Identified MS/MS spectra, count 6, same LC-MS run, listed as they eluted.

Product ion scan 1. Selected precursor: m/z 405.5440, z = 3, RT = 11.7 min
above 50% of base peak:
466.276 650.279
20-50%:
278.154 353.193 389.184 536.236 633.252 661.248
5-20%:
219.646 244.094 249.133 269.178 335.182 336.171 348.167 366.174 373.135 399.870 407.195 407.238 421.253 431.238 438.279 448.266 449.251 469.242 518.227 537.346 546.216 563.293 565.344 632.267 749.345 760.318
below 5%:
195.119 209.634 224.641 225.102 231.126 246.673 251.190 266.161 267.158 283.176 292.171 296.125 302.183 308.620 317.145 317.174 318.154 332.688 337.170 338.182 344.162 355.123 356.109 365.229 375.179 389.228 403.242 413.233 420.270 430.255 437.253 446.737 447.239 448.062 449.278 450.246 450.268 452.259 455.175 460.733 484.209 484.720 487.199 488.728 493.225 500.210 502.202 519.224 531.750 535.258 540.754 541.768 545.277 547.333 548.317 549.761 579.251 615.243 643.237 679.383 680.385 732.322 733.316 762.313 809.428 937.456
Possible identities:
1) KHSLVNEEMK (99%)
Elemental formula: C51H87N15O17S
Calculated monoisotopic mass: 1213.6125 Da
Matched peaks: 244.09 int(NE), 249.13 b2-NH3, 266.16 b2, 278.15 y2, 283.18 b5 2+, 335.18 b3-H2O, 338.18 int(HSL), 353.19 b3, 355.12 int(NEE-H2O), 366.17 y6-H2O 2+, 373.14 int(NEE), 375.18 y6 2+, 389.18 y3-H2O, 399.87 precursor-NH3 3+, 407.20 y3, 438.28 a4, 448.27 b4-H2O, 449.25 b4-NH3, 466.28 b4, 469.24 b8 2+, 518.23 y4-H2O, 536.24 y4, 537.35 a5, 547.33 b5-H2O, 548.32 b5-NH3, 565.34 b5, 632.27 y5-H2O, 633.25 y5-NH3, 650.28 y5, 679.38 b6, 732.32 y6-NH3, 749.35 y6

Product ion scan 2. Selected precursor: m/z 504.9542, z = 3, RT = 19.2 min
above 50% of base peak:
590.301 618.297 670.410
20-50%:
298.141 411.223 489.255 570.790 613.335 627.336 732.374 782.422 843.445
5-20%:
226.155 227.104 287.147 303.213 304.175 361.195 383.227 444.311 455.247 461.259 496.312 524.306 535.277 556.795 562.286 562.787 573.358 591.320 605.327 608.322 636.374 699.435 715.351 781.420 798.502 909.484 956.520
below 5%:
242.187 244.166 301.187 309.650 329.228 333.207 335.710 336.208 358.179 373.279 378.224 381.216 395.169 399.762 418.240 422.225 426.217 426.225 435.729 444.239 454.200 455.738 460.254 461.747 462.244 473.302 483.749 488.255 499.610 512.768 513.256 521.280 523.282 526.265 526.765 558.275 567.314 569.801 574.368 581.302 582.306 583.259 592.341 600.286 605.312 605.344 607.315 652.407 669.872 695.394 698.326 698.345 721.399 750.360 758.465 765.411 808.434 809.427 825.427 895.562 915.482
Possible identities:
1) FRGQEPKPEALLK (99%)
Elemental formula: C69H113N19O19
Calculated monoisotopic mass: 1511.8460 Da
Matched peaks: 226.16 int(PK), 227.10 int(EP), 242.19 y2-H2O, 287.15 b2-NH3, 298.14 int(PEA), 304.18 b2, 309.65 b5 2+, 333.21 a3, 335.71 y6 2+, 358.18 b6 2+, 361.20 b3, 373.28 y3, 399.76 y7 2+, 411.22 int(PEAL), 422.23 b7 2+, 444.31 y4, 461.26 a4, 461.75 b8-H2O 2+, 462.24 b8-NH3 2+, 489.26 b4, 523.28 int(PKPEA), 524.31 int(PEALL), 526.27 b9-H2O 2+, 526.77 b9-NH3 2+, 535.28 b9 2+, 562.29 b10-NH3 2+, 562.79 b10-NH3 2+ iso1, 570.79 b10 2+, 573.36 y5, 590.30 a5, 600.29 b5-H2O, 605.34 y11 2+, 618.30 b5, 627.34 b11 2+, 652.41 y6-H2O, 670.41 y6, 698.33 b6-NH3, 715.35 b6, 798.50 y7, 825.43 b7-H2O, 843.45 b7, 895.56 y8

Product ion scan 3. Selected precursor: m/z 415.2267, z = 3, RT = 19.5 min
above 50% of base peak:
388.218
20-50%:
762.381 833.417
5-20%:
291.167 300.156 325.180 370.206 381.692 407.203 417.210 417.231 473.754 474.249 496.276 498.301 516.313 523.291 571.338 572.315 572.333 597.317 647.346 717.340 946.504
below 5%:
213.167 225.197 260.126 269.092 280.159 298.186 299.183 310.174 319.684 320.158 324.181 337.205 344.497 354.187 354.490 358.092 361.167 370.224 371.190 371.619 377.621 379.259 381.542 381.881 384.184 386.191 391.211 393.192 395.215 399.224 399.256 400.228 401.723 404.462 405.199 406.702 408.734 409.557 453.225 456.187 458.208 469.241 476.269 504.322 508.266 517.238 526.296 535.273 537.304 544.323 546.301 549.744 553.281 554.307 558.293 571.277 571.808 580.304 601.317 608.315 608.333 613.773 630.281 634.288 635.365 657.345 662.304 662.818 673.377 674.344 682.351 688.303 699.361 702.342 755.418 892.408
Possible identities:
1) TPVLADMKPSGK (99%)
Elemental formula: C54H94N14O17S
Calculated monoisotopic mass: 1242.6642 Da
Protein: Dihydroxy-acid dehydratase (ilvD, A0AAC9D341)
Matched peaks: 291.17 y3, 300.16 int(LAD), 324.18 y6 2+, 370.21 y4-H2O, 371.19 y4-NH3, 381.54 y11 3+, 381.69 y7 2+, 388.22 y4, 399.22 int(VLAD), 409.56 precursor-NH3 3+, 417.21 y8 2+, 473.75 y9 2+, 496.28 int(PVLAD), 498.30 y5-H2O, 516.31 y5, 523.29 y10 2+, 571.81 y11 2+, 597.32 b6, 647.35 y6, 762.38 y7, 833.42 y8, 946.50 y9

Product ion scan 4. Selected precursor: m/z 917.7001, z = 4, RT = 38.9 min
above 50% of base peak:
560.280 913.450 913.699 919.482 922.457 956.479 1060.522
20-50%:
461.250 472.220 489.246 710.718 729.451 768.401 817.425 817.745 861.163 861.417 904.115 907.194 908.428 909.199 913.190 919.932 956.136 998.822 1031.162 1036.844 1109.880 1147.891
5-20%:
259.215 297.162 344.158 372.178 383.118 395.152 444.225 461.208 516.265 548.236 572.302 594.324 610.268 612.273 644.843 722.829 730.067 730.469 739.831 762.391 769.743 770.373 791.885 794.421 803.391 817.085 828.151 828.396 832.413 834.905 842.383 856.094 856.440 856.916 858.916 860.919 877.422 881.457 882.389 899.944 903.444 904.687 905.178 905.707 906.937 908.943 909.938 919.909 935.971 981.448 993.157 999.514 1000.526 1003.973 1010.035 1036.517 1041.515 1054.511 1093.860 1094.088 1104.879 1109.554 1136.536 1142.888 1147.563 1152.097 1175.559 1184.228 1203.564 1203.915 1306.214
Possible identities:
1) AGVNFANQTGGSDFDGISVDKEGITSYHAGLVAELK (90%)
Elemental formula: C160H247N43O56
Calculated monoisotopic mass: 3666.7802 Da
Protein: Outer membrane protein beta-barrel domain-containing protein (BB050_02377, A0AAC9D0F6)
Matched peaks: 344.16 int(NQT), 461.25 a5, 472.22 b5-NH3, 489.25 b5, 560.28 b6, 594.32 y11 2+, 644.84 y12 2+, 710.72 y20 3+, 729.45 y7, 794.42 y15 2+, 817.09 y23 3+, 860.92 y33 4+, 861.16 y33 4+ iso1, 861.42 y33 4+ iso2, 899.94 y35 4+, 903.44 b9, 913.19 precursor-H2O 4+, 913.45 precursor-NH3 4+, 913.70 precursor-NH3 4+ iso1, 922.46 y27 3+, 956.14 y28 3+, 956.48 y28 3+ iso1, 998.82 y29 3+, 1000.53 y19-NH3 2+, 1036.84 y30 3+, 1060.52 y31 3+, 1093.86 b33 3+, 1094.09 y21 2+, 1109.55 y32 3+, 1109.88 y32 3+ iso1, 1147.56 y33 3+, 1147.89 y33 3+ iso1

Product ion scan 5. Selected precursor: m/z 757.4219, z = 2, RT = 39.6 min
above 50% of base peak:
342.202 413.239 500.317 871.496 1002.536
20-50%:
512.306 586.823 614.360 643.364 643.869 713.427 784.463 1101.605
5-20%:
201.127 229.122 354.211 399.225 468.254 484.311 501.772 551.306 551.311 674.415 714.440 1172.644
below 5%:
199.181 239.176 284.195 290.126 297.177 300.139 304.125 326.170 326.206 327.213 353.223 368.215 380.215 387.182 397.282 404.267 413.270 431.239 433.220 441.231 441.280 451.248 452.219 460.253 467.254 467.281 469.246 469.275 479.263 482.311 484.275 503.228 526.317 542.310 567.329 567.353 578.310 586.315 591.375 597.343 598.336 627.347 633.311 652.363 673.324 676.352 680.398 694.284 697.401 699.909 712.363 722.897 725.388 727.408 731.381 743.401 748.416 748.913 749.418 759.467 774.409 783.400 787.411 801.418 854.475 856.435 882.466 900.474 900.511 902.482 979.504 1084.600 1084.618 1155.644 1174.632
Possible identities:
1) DLLAVMSAVNPQKK (99%)
Elemental formula: C66H116N18O20S
Calculated monoisotopic mass: 1512.8334 Da
Matched peaks: 284.20 int(LAV), 342.20 b3, 354.21 int(PQK), 397.28 int(LLAV), 413.24 b4, 468.25 int(NPQK), 484.31 a5, 500.32 y4, 501.77 y9 2+, 512.31 b5, 551.31 y10 2+, 578.31 y11-NH3 2+, 586.82 y11 2+, 614.36 y5, 643.36 y12 2+, 643.87 y12 2+ iso1, 699.91 y13 2+, 712.36 b7-H2O, 713.43 y6, 748.42 precursor-H2O 2+, 748.91 precursor-NH3 2+, 749.42 precursor-NH3 2+ iso1, 783.40 b8-H2O, 784.46 y7, 801.42 b8, 854.48 y8-NH3, 871.50 y8, 882.47 b9-H2O, 900.47 b9, 1002.54 y9, 1101.61 y10, 1172.64 y11

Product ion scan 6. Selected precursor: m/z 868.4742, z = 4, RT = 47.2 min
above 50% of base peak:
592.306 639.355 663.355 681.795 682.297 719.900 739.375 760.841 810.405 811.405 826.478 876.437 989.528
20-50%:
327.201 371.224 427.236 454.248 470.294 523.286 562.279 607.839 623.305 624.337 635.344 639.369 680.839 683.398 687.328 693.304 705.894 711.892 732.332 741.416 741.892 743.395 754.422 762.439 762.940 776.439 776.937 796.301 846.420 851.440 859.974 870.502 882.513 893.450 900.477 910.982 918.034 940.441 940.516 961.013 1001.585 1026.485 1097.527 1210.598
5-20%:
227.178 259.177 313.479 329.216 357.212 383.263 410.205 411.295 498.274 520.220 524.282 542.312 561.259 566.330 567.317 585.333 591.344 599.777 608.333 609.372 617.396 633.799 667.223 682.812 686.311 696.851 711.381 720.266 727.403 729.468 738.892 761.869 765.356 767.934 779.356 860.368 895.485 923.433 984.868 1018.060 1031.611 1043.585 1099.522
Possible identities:
1) GILVSGIEDKNAQLLVLAINQALASEAFSTAGTR (90%)
Elemental formula: C152H256N42O50
Calculated monoisotopic mass: 3469.8780 Da
Matched peaks: 357.21 int(LVSG), 383.26 b4, 470.29 b5, 498.27 b10-NH3 2+, 592.31 y6, 663.36 b13 2+, 696.85 y14-NH3 2+, 711.38 b14-NH3 2+, 719.90 b14 2+, 739.38 y7, 767.93 b15-NH3 2+, 776.44 b15 2+, 776.94 b15 2+ iso1, 810.41 y8, 882.51 b17 2+, 910.98 y18 2+, 918.03 b18 2+, 1026.49 y10, 1031.61 b20 2+, 1097.53 y11, 1210.60 y12

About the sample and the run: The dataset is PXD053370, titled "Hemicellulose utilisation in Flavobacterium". The origin of the sample is Flavobacterium sp. F52. Cleaved with trypsin. These spectra were measured on Orbitrap Fusion.